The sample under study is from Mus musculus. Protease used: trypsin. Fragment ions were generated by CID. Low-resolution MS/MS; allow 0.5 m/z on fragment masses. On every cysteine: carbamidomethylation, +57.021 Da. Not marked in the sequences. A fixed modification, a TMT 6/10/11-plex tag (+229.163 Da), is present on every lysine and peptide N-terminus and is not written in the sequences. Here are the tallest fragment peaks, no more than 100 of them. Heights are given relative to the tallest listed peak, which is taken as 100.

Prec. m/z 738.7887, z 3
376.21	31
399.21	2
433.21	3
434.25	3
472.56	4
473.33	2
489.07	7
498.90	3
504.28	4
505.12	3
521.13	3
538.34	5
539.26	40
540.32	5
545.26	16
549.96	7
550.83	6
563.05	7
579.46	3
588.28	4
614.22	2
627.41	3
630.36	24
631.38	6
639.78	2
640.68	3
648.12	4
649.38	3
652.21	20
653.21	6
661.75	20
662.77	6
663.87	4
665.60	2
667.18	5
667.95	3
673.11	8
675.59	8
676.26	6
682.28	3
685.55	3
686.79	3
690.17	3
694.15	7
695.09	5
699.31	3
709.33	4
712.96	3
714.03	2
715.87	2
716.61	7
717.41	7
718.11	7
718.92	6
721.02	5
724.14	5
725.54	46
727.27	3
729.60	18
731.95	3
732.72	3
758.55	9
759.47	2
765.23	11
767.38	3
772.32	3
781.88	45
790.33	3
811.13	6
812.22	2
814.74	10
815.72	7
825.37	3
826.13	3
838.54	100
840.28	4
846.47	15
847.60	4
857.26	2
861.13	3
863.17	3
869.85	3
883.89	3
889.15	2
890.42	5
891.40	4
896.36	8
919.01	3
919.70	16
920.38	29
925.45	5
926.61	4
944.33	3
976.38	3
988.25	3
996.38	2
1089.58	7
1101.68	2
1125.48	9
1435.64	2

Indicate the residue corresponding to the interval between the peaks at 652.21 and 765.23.
The residue matching the gap of 113.02 is leucine or isoleucine (L/I), residue mass 113.08.

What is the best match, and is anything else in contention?
IEQVILAEPGAVLLYK
Confidence: 99%

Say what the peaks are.
838.54 [b14++] | 725.54 [b12++] | 781.88 [b13++] | 539.26 [y2+] | 376.21 [y1+] | 920.38 [b15++] | 652.21 [y3+] | 545.26 [y8++] | 846.47 [y5-H2O+] | 765.23 [y4+] | 758.55 [y12++] | 1125.48 [b8+] | 1089.58 [y8+] | 653.21 [y3+ isotope] | 540.32 [y2+ isotope] | 925.45 [b6+] | 847.60 [y5-H2O+ isotope] | 699.31 [b4+] | 996.38 [b7+]

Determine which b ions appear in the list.
b4, b6, b7, b8, b12, b13, b14 and b15.

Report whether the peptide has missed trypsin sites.
None.

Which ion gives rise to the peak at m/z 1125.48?
mz=1125.48; ion=b8+; description=the first 8 residues (IEQVILAE), charge 1+

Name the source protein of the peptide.
Conserved oligomeric Golgi complex subunit 6 (Cog6, Q8R3I3), residues 361 to 376.